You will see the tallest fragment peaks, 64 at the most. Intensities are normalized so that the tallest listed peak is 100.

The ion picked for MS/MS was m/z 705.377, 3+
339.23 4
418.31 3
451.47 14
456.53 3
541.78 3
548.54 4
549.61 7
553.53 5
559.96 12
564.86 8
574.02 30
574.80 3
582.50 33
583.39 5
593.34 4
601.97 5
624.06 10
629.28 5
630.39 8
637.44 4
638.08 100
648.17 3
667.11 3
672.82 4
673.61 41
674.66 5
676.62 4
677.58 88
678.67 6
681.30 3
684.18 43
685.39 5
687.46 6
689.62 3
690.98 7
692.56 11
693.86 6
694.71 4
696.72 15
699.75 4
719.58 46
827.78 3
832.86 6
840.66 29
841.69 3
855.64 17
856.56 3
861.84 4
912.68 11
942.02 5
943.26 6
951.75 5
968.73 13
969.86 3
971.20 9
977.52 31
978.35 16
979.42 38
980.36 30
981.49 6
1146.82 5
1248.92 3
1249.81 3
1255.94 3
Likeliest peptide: [TMTpro]-SSNVYGPHQYPEK[TMTpro]
Posterior probability: 99%
Mods: a TMTpro tag on the N-terminus and a TMTpro tag on K13 | Formula: C83[13C]14H146N20[15N]4O28 | Monoisotopic mass: 2113.1089 Da | Cleavages seen: 8 of 12 | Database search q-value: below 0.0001 | Source protein: dTDP-D-glucose 4,6-dehydratase (TGDS, O95455) | Protein positions: 193-205
Assignments:
339.23 4 ?
418.31 3 ?
451.47 14 y1
456.53 3 ?
541.78 3 ?
548.54 4 ?
549.61 7 ?
553.53 5 y6++
559.96 12 ?
564.86 8 b8-H2O++
574.02 30 b8++
574.80 3 ?
582.50 33 ?
583.39 5 ?
593.34 4 ?
601.97 5 y7++
624.06 10 ?
629.28 5 ?
630.39 8 y8++
637.44 4 ?
638.08 100 b9++
648.17 3 ?
667.11 3 ?
672.82 4 ?
673.61 41 ?
674.66 5 ?
676.62 4 ?
677.58 88 y3
678.67 6 y3 13C
681.30 3 ?
684.18 43 ?
685.39 5 ?
687.46 6 ?
689.62 3 ?
690.98 7 ?
692.56 11 b4
693.86 6 ?
694.71 4 ?
696.72 15 ?
699.75 4 ?
719.58 46 b10++
827.78 3 ?
832.86 6 ?
840.66 29 y4
841.69 3 y4 13C
855.64 17 b5
856.56 3 b5 13C
861.84 4 ?
912.68 11 b6
942.02 5 ?
943.26 6 ?
951.75 5 ?
968.73 13 y5
969.86 3 y5 13C
971.20 9 ?
977.52 31 ?
978.35 16 ?
979.42 38 ?
980.36 30 ?
981.49 6 ?
1146.82 5 b8
1248.92 3 ?
1249.81 3 ?
1255.94 3 ?

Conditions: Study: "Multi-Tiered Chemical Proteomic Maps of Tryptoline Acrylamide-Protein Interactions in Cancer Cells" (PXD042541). The sample derives from Homo sapiens. The study maps protein targets of stereochemically defined, alkyne-tagged tryptoline acrylamide electrophiles (stereoprobes) in human cancer cells. It combines protein-directed and cysteine-directed activity-based protein profiling of compound-treated cells. Each run appears to combine several compound treatments in one multiplexed sample. Human cancer cells treated with alkynylated stereoprobes; labelled proteins enriched and analysed by multiplexed chemoproteomic LC-MS/MS on Orbitrap Fusion/Eclipse. Sample details: strain: Ramos; material: cells. Digest: trypsin. The experiment used CID for fragmentation. MS2 resolution: low (0.5 m/z tolerance).